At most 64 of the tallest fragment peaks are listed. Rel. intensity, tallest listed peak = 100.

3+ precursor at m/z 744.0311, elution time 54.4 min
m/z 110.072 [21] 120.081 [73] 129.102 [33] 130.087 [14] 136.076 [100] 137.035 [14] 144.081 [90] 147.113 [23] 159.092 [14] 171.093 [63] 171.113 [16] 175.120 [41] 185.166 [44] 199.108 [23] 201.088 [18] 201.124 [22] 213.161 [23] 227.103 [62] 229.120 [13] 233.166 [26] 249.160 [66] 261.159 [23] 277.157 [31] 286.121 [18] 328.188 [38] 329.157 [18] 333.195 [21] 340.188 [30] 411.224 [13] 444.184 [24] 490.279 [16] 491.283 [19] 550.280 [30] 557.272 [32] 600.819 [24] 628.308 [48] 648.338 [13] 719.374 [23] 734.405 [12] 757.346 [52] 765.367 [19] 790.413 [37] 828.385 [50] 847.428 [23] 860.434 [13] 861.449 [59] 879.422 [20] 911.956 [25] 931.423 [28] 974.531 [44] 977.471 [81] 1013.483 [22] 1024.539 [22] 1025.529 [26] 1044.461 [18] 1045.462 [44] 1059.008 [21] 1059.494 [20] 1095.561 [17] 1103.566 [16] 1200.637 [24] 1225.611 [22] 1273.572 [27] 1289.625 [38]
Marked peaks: 136.076 imm. Y | 175.120 y1 | 249.160 a2 | 277.157 b2 | 329.157 y3 | 340.188 internal-PLE | 444.184 y4 | 557.272 y5 | 628.308 y6 | 757.346 y7 | 828.385 y8 | 847.428 y16++ | 911.956 y17++ | 974.531 b8 | 977.471 y18++ | 1059.008 y19++ | 1103.566 b9 | 1289.625 b11
Top candidate: LYMEARPLEEGLAEAIDD(-18.01)GR
Probability: 80%
Next best: LYMEARPLEEGLAEAID(-18.01)DGR (confidence 5%)
The fragments leave the site open.

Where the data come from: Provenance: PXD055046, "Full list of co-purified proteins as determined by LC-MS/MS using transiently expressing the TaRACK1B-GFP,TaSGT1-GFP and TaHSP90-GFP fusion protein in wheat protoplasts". Sample source (organism): Triticum aestivum. Recorded for this sample: material: protoplasts; genotype: transient expression of TaSGT1-GFP; treatment: bait TaSGT1-GFP; time: 16 h after transfection; extract: immunoprecipitation eluate. Peptides were generated by digestion with trypsin. Fragmented by HCD.